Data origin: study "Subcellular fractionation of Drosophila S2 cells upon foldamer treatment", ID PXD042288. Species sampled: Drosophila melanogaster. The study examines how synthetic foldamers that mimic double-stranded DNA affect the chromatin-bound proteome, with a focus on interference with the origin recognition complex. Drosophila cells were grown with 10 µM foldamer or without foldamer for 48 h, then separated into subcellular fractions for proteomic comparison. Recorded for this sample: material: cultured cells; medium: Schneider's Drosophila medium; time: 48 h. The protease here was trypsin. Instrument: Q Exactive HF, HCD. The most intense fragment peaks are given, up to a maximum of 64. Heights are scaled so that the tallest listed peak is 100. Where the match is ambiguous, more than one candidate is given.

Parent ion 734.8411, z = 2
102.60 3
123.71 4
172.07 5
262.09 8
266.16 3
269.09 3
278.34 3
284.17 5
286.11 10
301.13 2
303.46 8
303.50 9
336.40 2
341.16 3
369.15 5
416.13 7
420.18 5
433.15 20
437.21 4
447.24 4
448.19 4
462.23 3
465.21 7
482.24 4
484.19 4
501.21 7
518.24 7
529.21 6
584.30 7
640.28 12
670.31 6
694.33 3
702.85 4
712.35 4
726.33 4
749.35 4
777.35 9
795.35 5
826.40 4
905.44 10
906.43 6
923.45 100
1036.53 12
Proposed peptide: GNNM[Oxidation]IPNQHYHK (prob. 0.99)
Precursor mass error: -0.1 ppm; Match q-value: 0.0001; Protein match: Large ribosomal subunit protein eL13 (RpL13, P41126); Position in protein: 4-15; Measured neutral mass: 1467.668 Da
Assignments:
102.60 3 none
123.71 4 none
172.07 5 b2
262.09 8 NM[Oxidation] internal
266.16 3 y2-H2O
269.09 3 b3-NH3
278.34 3 none
284.17 5 y2
286.11 10 b3
301.13 2 HY internal
303.46 8 none
303.50 9 none
336.40 2 none
341.16 3 none
369.15 5 b4-CH4SO
416.13 7 b4-NH3
420.18 5 none
433.15 20 b4
437.21 4 none
447.24 4 y3
448.19 4 none
462.23 3 y7(2+)
465.21 7 none
482.24 4 b5-CH4SO
484.19 4 none
501.21 7 none
518.24 7 none
529.21 6 b5-NH3
584.30 7 y4
640.28 12 PNQHY internal
670.31 6 none
694.33 3 none
702.85 4 none
712.35 4 y5
726.33 4 precursor-NH3(2+)
749.35 4 none
777.35 9 PNQHYH internal
795.35 5 none
826.40 4 y6
905.44 10 none
906.43 6 y7-NH3
923.45 100 y7
1036.53 12 y8